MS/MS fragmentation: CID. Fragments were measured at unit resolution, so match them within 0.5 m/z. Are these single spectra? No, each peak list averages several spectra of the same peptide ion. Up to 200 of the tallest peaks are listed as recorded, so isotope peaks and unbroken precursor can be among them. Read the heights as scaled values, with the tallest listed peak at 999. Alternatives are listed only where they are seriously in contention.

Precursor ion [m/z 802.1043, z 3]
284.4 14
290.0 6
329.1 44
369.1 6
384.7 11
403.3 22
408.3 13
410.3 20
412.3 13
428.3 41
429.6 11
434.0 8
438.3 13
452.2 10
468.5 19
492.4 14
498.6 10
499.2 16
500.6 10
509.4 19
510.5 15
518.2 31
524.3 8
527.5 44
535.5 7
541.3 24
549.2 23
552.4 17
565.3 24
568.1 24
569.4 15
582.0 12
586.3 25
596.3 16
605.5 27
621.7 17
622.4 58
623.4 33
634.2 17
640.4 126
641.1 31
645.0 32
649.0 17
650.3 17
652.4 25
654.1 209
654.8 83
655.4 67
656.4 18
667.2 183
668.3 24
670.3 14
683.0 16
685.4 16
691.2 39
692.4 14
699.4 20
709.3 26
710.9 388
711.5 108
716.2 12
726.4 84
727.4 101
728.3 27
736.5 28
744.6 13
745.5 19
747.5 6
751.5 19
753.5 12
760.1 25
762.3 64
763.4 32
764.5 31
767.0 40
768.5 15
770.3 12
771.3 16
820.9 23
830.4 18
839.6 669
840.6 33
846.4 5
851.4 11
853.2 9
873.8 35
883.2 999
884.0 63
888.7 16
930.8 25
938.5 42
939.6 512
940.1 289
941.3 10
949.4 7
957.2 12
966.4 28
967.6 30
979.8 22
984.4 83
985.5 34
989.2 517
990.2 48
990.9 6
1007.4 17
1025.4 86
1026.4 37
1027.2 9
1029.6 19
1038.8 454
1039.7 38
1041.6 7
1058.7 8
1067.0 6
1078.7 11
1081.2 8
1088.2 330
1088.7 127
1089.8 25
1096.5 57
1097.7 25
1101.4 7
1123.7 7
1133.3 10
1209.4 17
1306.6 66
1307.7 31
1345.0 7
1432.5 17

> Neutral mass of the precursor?
2403.291 Da, from (m/z − 1.00728) × 3.

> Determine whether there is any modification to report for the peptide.
Nope.

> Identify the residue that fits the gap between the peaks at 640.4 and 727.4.
Here the gap is 87.0, a match for serine (S) with its residue mass of 87.0.

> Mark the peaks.
mz,ion
403.3,y3 +LDR
518.2,y4 +D
655.4,y5 +H
726.4,y6 +A
938.5,y8 +VI
1025.4,y9 +S
1096.5,y10 +A
605.5,y11^2 +L
1306.6,y12 +P
654.1,y12^2
710.9,y13^2 +N
883.2,y16^2 +SAW
939.6,y17^2 +L
989.2,y18^2 +V
1038.8,y19^2 +V
1088.2,y20^2 +V
329.1,b3 +TQV
428.3,b4 +V
640.4,b6 +VL
727.4,b7 +S
984.4,b9 +AW
654.8,b12^2 +NPL
410.3,b4-H2O
622.4,b6-H2O
839.6,y15^2 or y7
656.4,y5 M+1
728.3,b7 M+1
985.5,b9 M+1
1026.4,y9 M+1
1097.7,y10 M+1
1307.7,y12 M+1

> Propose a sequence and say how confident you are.
TQVVVLSAWNPLASVIAHDLDR
Estimated confidence: near certain
Not ruled out: none in contention

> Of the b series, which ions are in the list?
b3, b4, b6, b7, b9 and b12.